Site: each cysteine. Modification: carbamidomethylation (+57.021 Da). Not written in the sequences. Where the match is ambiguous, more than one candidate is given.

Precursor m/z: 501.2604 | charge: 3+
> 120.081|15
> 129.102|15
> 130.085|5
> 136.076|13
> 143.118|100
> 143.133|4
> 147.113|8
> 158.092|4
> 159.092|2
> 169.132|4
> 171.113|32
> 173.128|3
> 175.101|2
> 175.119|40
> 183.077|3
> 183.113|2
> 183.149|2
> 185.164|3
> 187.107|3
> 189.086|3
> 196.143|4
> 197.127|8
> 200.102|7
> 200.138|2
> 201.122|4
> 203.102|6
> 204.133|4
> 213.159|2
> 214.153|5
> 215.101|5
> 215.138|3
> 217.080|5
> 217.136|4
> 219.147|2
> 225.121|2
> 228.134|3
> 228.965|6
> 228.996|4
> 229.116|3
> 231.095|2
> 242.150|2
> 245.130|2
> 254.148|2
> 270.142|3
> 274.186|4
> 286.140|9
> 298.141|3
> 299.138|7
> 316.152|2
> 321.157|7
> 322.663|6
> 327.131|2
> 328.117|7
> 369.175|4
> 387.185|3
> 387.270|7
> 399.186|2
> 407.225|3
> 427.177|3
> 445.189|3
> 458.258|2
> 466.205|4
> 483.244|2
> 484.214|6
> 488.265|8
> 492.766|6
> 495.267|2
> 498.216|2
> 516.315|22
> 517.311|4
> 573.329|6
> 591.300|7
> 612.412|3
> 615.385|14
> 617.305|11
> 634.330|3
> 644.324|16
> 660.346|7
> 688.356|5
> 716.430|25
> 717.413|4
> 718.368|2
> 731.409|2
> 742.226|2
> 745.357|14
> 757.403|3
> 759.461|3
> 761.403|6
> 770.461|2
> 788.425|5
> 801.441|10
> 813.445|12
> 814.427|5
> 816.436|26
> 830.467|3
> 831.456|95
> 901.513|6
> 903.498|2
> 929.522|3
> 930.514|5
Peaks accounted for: {"y1-H2O": 129.10, "y1-NH3": 130.09, "y1": 147.11, "y2-H2O": 200.14, "y2-NH3": 201.12, "y6^2+": 322.66, "b4": 488.27, "b5": 617.31, "y6": 644.32, "b6": 745.36, "y7": 757.40}
Suggested sequence: RISMEQLPDDVAK
Assignment confidence: 0.90
Next best: n/a
PTMs: none
Elemental formula: C63H108N18O22S
Calculated mass: 1500.7606 Da
Precursor neutral mass: 1500.759 Da
Looks chimeric with: AVDTVEIVR/2 at m/z 501.28, with b2 171.11, y1 175.12, y2 274.19, b3 286.14, b4 387.19, y3 387.27, y4 516.32, y6 716.43, y7 831.46

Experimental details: Recorded for this sample: organism: Metallosphaera javensis; material: whole cells; treatment: none (host monoculture). Cleaved with trypsin. MS2 spectra: HCD, acquired on Orbitrap Exploris 480.